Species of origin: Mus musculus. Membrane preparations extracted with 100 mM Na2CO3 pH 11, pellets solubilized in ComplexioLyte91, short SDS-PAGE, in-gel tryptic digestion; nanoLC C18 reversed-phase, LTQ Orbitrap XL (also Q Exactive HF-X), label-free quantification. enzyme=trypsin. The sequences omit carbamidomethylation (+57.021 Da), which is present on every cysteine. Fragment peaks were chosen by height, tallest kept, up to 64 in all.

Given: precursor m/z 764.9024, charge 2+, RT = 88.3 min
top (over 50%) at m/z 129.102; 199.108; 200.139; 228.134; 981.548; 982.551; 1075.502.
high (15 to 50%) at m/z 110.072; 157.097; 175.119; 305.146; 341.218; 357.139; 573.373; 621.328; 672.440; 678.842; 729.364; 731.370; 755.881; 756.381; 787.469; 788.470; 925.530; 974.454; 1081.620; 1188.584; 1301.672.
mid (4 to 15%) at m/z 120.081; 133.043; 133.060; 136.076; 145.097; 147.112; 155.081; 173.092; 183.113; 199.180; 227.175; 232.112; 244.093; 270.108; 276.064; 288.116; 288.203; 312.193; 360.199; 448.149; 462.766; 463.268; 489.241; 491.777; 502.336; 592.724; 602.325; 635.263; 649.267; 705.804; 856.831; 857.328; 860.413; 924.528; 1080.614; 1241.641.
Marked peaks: 175.12 y1 +R, 360.20 y3 +NA, 489.24 y4 +E, 602.33 y5 +L, 731.37 y6 +Q[+0.9840], 860.41 y7 +E, 974.45 y8 +N, 1075.50 y9 +T, 1188.58 y10 +L, 1301.67 y11 +L, 228.13 b2 +NI, 341.22 b3 +L, 200.14 a2, 756.38 prec-NH3^2
Sequences that fit:
* NILLTNEQ[+0.9840]LENAR | 99%
PTMs: deamidation on Q8 | Calculated mass: 1527.7893 Da | Mass error: +0.6 ppm | Matched intensity: 35% | Backbone bonds with an ion: 10 of 12 | From protein: Sideroflexin-1 (Sfxn1, Q99JR1) | Measured neutral mass: 1527.790 Da | Residues whose order the peaks leave open: N1-I2, N11-A12